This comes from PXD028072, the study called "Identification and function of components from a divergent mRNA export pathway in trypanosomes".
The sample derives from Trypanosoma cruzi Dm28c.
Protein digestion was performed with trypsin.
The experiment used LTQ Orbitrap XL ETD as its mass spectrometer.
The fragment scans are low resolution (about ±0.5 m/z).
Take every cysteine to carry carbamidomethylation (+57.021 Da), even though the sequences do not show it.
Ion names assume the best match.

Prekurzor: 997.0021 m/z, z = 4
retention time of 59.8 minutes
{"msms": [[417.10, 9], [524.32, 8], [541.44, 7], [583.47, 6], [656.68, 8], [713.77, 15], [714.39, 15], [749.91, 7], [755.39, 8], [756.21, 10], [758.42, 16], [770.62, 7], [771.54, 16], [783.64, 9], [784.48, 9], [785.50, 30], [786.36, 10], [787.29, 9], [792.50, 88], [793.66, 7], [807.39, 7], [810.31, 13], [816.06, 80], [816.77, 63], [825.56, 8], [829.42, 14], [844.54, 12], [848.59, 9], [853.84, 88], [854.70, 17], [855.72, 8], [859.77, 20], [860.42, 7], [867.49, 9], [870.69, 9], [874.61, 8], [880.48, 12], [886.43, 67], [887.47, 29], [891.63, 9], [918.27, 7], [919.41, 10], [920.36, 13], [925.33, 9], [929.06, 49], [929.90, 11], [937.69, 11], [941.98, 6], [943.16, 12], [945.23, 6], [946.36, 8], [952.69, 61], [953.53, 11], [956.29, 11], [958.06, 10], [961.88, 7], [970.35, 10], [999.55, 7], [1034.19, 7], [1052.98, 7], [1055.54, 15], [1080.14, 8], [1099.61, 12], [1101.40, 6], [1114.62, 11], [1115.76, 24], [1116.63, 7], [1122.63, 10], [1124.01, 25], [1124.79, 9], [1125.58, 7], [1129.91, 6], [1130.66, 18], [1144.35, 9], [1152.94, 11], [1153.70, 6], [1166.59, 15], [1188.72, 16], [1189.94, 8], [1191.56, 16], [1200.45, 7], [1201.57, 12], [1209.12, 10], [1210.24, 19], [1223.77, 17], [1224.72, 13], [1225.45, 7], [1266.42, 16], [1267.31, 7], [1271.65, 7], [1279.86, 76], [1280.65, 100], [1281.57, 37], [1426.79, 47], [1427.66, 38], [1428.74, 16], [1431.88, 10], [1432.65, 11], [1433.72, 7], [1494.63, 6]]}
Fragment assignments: 417.10 -> y4, 758.42 -> y7, 829.42 -> y8, 886.43 -> y9, 999.55 -> y10, 1130.66 -> y11, 1201.57 -> y12, 1426.79 -> y14, 770.62 -> y15 2+, 1209.12 -> y23 2+, 1099.61 -> b10, 1432.65 -> b13, 785.50 -> b14 2+, 941.98 -> b17 2+, 1055.54 -> b19 2+, 1124.01 -> b20 2+, 792.50 -> b21 3+, 1223.77 -> b22 2+, 816.06 -> b22 3+, 1279.86 -> b23 2+, 853.84 -> b23 3+, 929.06 -> b25 3+, 952.69 -> b26 3+, 887.47 -> y9 isotope, 1427.66 -> y14 isotope, 1433.72 -> b13 isotope
Call: SELANAIREN[+0.9840]GFEHPSEVQHQALPQAMLGADILAQAK
Confidence: 90%
Could also be: SELAN[+0.9840]AIRENGFEHPSEVQHQALPQAMLGADILAQAK (confidence 10%)
Positional isomers that this scan does not fully resolve.
Elemental formula: C172H274N50O57S | Theoretical neutral mass: 3983.9800 Da | Share of listed intensity explained: 48% | Backbone bonds with an ion: 16 of 36 | Organism: Trypanosoma cruzi | Observed mass: 3983.979 Da | Order not fixed by the main ion series: S1-N10, G11-E13, P15-E17, V18-Q19, P24-Q25, D31-L33, A34-K37